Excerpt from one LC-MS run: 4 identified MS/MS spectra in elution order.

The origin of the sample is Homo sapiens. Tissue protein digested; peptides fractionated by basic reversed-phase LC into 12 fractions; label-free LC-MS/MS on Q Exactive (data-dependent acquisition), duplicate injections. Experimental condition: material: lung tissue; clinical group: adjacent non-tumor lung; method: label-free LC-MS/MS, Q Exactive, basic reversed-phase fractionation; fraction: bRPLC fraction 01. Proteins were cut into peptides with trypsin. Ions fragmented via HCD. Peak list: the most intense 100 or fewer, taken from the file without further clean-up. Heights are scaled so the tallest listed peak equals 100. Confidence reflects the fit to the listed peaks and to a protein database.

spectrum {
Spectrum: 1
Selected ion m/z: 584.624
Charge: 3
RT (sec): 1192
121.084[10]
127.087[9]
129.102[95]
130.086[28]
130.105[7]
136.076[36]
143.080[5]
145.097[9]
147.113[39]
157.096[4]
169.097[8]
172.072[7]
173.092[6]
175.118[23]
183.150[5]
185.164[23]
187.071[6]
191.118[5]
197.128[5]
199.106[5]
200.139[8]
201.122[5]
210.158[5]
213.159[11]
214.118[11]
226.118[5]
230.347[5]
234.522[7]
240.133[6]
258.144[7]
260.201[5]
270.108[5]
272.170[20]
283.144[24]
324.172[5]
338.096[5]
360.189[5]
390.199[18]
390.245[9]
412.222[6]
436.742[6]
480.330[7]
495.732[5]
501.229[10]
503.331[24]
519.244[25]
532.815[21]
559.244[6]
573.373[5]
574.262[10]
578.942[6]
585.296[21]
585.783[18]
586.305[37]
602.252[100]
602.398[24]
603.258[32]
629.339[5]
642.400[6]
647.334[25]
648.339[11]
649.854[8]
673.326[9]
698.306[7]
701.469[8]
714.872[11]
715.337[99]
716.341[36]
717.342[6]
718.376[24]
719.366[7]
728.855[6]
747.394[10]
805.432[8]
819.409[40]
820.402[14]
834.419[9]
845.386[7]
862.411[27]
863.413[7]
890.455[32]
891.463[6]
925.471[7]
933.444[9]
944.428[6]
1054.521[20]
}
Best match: [+43.0058]-ASRDEIFATAKENEK
Assignment confidence: near certain
Annotation: 129.10: y1-18 | 130.09: y1-17 | 130.11: y1-18 iso1 | 145.10: int(AT-28) | 147.11: y1 | 173.09: int(AT) | 200.14: int(AK) | 258.14: y2-18 | 324.17: y5^2 | 390.20: y3 | 501.23: y4-18 | 519.24: y4 | 574.26: a5 | 578.94: parent-17^3 | 602.25: b5 | 603.26: b5 iso1 | 647.33: y5 | 648.34: y5 iso1 | 673.33: b12-17^2 | 698.31: b6-17 | 715.34: b6 | 716.34: b6 iso1 | 717.34: b6 iso2 | 718.38: y6 | 819.41: y7 | 845.39: b7-17 | 862.41: b7 | 863.41: b7 iso1 | 890.46: y8 | 891.46: y8 iso1 | 933.44: b8

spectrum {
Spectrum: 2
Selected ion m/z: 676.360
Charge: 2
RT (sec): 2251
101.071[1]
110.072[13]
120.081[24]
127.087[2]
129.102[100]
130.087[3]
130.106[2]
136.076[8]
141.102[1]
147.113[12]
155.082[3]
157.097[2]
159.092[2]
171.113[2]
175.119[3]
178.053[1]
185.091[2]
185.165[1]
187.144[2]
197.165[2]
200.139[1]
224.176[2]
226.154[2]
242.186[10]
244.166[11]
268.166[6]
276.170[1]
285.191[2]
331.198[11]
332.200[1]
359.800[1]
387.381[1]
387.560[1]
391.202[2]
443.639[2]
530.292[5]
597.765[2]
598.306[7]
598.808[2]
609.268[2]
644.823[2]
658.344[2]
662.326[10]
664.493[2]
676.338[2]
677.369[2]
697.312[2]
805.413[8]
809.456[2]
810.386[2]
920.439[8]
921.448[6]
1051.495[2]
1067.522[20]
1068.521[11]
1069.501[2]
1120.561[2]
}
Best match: [+43.0058]-LKFDFQAQSPK
Assignment confidence: very likely
Annotation: 101.07: imm. Q | 120.08: imm. F | 129.10: a1 | 130.09: y1-17 | 130.11: a1 iso1 | 147.11: y1 | 157.10: b1 | 185.09: int(SP) | 226.15: y2-18 | 244.17: y2 | 268.17: b2-17 | 276.17: int(KF) | 285.19: b2 | 331.20: y3 | 332.20: y3 iso1 | 530.29: y5 | 598.31: y10^2 | 598.81: y10^2 iso1 | 658.34: y6 | 805.41: y7 | 920.44: y8 | 921.45: y8 iso1 | 1067.52: y9 | 1068.52: y9 iso1

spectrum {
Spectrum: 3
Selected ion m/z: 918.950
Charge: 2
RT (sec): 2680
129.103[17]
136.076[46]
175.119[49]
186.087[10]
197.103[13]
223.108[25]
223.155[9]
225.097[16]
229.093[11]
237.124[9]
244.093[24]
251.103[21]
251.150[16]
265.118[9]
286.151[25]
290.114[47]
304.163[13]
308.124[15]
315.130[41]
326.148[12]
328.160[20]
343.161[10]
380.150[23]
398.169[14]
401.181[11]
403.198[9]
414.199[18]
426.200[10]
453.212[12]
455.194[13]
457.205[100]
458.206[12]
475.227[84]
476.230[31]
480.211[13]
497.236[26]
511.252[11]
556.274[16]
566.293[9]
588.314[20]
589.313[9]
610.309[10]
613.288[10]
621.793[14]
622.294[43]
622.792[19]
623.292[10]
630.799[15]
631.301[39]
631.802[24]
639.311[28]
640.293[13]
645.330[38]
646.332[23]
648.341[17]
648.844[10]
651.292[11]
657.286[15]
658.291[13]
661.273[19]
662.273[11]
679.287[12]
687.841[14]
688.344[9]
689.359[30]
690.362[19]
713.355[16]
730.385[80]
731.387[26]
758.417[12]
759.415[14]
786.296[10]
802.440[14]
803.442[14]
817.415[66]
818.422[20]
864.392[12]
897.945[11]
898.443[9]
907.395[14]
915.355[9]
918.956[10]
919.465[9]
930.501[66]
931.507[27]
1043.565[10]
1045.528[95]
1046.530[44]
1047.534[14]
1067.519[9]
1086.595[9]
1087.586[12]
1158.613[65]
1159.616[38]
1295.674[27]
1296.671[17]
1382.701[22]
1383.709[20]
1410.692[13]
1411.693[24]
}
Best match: [+43.0058]-TYFSHLDLSPGSSQVR
Assignment confidence: near certain
Annotation: 136.08: imm. Y | 175.12: y1 | 290.11: b2-18 | 308.12: b2 | 398.17: int(YFS) | 453.21: int(SHLD) | 455.19: b3 | 457.21: int(PGSSQ) | 458.21: int(PGSSQ) iso1 | 556.27: int(PGSSQV) | 622.29: b11-18^2 | 622.79: b11-18^2 iso1 | 623.29: b11-18^2 iso2 | 631.30: b11^2 | 631.80: b11^2 iso1 | 648.34: y12^2 | 648.84: y12^2 iso1 | 651.29: a5 | 661.27: b5-18 | 662.27: b5-18 iso1 | 679.29: b5 | 713.36: y7-17 | 730.39: y7 | 731.39: y7 iso1 | 817.42: y8 | 818.42: y8 iso1 | 907.40: b7 | 930.50: y9 | 931.51: y9 iso1 | 1045.53: y10 | 1046.53: y10 iso1 | 1047.53: y10 iso2 | 1158.61: y11 | 1159.62: y11 iso1 | 1295.67: y12 | 1296.67: y12 iso1 | 1382.70: y13 | 1383.71: y13 iso1

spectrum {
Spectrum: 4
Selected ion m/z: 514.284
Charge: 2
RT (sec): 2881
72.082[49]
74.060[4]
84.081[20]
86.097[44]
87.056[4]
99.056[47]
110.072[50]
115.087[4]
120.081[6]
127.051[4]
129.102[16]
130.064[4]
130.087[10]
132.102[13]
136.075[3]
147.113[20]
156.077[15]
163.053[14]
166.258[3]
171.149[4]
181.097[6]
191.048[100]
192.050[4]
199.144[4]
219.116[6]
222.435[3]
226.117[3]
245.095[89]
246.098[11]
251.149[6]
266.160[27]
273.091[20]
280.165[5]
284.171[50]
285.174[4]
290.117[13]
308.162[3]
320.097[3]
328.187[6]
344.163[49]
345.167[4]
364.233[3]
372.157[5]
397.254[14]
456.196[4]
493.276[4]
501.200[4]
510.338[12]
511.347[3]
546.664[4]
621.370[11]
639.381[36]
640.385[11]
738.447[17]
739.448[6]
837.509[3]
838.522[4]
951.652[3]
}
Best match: [+43.0058]-M[+15.9949]VVELLHK
Assignment confidence: near certain
Annotation: 72.08: imm. V | 84.08: imm. K-17 | 86.10: imm. L/I | 110.07: imm. H | 129.10: y1-18 | 130.09: y1-17 | 147.11: y1 | 163.05: a1 | 171.15: int(VV-28) | 191.05: b1 | 192.05: b1 iso1 | 199.14: int(VV) | 226.12: b2-64 | 251.15: int(LH) | 266.16: y2-18 | 284.17: y2 | 285.17: y2 iso1 | 290.12: b2 | 328.19: int(VVE) | 364.23: int(LLH) | 397.25: y3 | 493.28: int(ELLH) | 510.34: y4 | 621.37: y5-18 | 639.38: y5 | 640.39: y5 iso1 | 738.45: y6 | 739.45: y6 iso1 | 837.51: y7